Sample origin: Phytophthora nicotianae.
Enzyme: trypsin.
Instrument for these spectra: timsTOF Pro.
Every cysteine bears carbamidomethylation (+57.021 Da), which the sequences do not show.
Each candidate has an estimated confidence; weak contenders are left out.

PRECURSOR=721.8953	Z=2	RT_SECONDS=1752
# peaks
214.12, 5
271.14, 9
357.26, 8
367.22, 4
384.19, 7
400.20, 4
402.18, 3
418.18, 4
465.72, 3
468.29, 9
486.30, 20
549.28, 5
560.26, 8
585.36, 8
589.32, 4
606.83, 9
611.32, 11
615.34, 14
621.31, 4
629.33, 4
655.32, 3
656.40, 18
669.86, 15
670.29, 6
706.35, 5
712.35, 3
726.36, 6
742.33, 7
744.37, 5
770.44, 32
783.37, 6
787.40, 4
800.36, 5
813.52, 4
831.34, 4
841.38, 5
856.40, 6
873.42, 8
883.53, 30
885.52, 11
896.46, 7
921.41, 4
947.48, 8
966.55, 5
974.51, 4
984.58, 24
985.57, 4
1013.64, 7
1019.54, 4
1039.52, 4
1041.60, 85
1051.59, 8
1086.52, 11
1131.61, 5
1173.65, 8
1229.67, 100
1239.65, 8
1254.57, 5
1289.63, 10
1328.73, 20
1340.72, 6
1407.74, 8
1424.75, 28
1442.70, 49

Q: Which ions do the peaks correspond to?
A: [(357.26, "y3"), (486.30, "y4"), (585.36, "y5"), (656.40, "y6"), (770.44, "y7"), (883.53, "y8"), (984.58, "y9"), (1041.60, "y10"), (1229.67, "y12"), (615.34, "y12^2"), (1328.73, "y13"), (214.12, "b2"), (271.14, "b3"), (402.18, "b4"), (560.26, "b6"), (1086.52, "b11"), (468.29, "y4-H2O"), (966.55, "y9-H2O"), (606.83, "y12-NH3^2"), (655.32, "b7-H2O"), (841.38, "b9-NH3")]

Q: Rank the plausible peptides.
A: NVGMGTLNAVEPLK
ID confidence: 99%